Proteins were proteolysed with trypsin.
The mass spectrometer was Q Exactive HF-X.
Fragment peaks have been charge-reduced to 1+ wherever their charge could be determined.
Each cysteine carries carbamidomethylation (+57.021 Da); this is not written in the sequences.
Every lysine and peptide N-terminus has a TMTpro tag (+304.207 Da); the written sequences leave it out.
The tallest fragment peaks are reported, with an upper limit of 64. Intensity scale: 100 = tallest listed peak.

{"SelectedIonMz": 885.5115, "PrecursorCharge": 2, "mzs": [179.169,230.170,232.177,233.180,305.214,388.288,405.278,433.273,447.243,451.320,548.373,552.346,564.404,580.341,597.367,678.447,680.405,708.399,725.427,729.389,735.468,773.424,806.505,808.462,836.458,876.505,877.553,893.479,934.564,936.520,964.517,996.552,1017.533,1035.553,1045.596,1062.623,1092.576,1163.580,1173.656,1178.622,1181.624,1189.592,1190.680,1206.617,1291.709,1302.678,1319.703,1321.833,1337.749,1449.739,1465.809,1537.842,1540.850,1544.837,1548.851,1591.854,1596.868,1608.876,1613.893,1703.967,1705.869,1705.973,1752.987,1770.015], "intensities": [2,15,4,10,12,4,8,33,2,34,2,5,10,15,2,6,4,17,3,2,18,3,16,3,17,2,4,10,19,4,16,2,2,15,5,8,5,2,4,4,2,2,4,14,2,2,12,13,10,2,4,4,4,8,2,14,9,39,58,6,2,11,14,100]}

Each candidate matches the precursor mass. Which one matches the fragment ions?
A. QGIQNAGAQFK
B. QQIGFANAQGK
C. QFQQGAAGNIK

Answer: C
Compare the matched b and y ions: 4 for A, 4 for B and 19 for C.

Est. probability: 99%
Peaks accounted for:
| m/z | ion |
|---|---|
| 305.214 | intact tag |
| 405.278 | a1 |
| 433.273 | b1 |
| 451.320 | y1 |
| 552.346 | a2 |
| 564.404 | y2 |
| 580.341 | b2 |
| 678.447 | y3 |
| 680.405 | a3 |
| 708.399 | b3 |
| 735.468 | y4 |
| 806.505 | y5 |
| 808.462 | a4 |
| 836.458 | b4 |
| 876.505 | precursor-H2O(2+) |
| 893.479 | b5 |
| 934.564 | y7 |
| 936.520 | a6 |
| 964.517 | b6 |
| 1035.553 | b7 |
| 1045.596 | y8-NH3 |
| 1062.623 | y8 |
| 1092.576 | b8 |
| 1173.656 | y9-NH3 |
| 1178.622 | a9 |
| 1189.592 | b9-NH3 |
| 1190.680 | y9 |
| 1206.617 | b9 |
| 1291.709 | a10 |
| 1302.678 | b10-NH3 |
| 1319.703 | b10 |
| 1337.749 | y10 |
| 1770.015 | precursor |